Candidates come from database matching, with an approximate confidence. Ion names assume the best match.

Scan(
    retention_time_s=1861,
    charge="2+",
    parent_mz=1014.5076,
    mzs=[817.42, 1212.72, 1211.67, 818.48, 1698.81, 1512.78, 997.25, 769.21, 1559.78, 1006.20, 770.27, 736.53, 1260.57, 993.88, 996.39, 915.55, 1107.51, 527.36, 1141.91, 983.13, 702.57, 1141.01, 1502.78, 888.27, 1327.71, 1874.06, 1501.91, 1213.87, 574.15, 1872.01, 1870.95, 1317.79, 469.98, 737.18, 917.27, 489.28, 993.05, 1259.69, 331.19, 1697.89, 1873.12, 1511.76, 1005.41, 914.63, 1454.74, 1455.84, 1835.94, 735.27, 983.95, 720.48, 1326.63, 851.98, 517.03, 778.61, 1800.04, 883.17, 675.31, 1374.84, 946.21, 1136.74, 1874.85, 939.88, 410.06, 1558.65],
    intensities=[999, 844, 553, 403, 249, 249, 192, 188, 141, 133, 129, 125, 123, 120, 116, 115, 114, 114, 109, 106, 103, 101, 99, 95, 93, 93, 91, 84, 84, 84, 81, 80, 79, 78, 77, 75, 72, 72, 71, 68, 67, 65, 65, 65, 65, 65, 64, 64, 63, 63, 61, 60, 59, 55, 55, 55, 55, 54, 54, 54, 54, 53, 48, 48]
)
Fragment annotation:
y5	527.36
y8	769.21
y10	996.39
y13	1211.67
y14	1326.63
y15	1454.74
y16	1511.76
y17	1697.89
b1	331.19
b3	574.15
b4	702.57
b5	817.42
b6	888.27
b10	1259.69
b13	1501.91
b14	1558.65
b17-H2O	1835.94
a2	489.28
b5 M+1	818.48
y15 M+1	1455.84
b13 M+1	1502.78
Peptide call: (+229.16)-TWGQDAGSGK(+42.01)GGQGPPTR - near certain, 99%
PTMs: a TMT 6/10/11-plex tag on the N-terminus and acetylation on K10
Intensity explained: 43%
Cleavages seen: 10 of 17
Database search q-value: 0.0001
Protein match: E3 ubiquitin-protein ligase Jade-2 (JADE2, Q9NQC1)
Taxon: Homo sapiens
Measured neutral mass: 2027.001 Da
Order taken from the database: G7-S8, G9-K10, G11-Q13, P15-R18

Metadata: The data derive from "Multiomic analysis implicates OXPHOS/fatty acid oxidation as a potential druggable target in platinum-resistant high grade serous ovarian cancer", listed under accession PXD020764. The sample material stems from Homo sapiens. Sample details: material: cells; health: high grade serous ovarian cancer; extract: acetyl-lysine peptide enrichment (acetylome); multiplexed conditions: cell line pairs (platinum-sensitive and resistant), carboplatin 8 h, 24 h or vehicle, plus bridge channel. The peptides come from proteins digested with trypsin. Mass spectrometer Orbitrap Fusion, fragmentation CID. The fragment scans are low resolution (about ±0.5 m/z).